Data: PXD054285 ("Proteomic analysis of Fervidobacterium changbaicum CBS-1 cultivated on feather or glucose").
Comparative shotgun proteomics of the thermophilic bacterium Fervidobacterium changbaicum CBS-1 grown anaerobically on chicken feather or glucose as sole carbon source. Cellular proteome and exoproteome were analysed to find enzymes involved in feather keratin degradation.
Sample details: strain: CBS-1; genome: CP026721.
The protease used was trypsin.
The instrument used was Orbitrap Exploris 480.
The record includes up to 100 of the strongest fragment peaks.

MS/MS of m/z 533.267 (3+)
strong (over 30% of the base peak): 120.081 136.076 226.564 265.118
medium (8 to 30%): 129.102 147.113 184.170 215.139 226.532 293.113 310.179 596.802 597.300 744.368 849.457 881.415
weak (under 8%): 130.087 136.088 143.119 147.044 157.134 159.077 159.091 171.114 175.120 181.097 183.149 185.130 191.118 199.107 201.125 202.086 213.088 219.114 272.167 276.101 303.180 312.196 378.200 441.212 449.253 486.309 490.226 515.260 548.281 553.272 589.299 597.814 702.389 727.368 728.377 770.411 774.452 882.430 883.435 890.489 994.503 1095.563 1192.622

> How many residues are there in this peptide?
13 residues.

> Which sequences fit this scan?
YELPTLHFGTEYK
How sure: near certain
Runners-up: -

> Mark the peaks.
147.11 y1 | 310.18 y2 | 744.37 y6 | 881.42 y7 | 441.21 y7^2 | 994.50 y8 | 1095.56 y9 | 548.28 y9^2 | 1192.62 y10 | 596.80 y10^2 | 293.11 b2 | 129.10 y1-18 | 130.09 y1-17 | 265.12 a2 | 378.20 a3 | 159.08 internal GT | 171.11 internal PT-28 | 181.10 internal PT-18 | 199.11 internal PT | 215.14 internal TL | 449.25 internal PTLH | 120.08 imm F | 136.08 imm Y | 597.30 y10^2 13C

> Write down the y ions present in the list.
y1, y2, y6, y7, y8, y9 and y10.

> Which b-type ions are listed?
b2.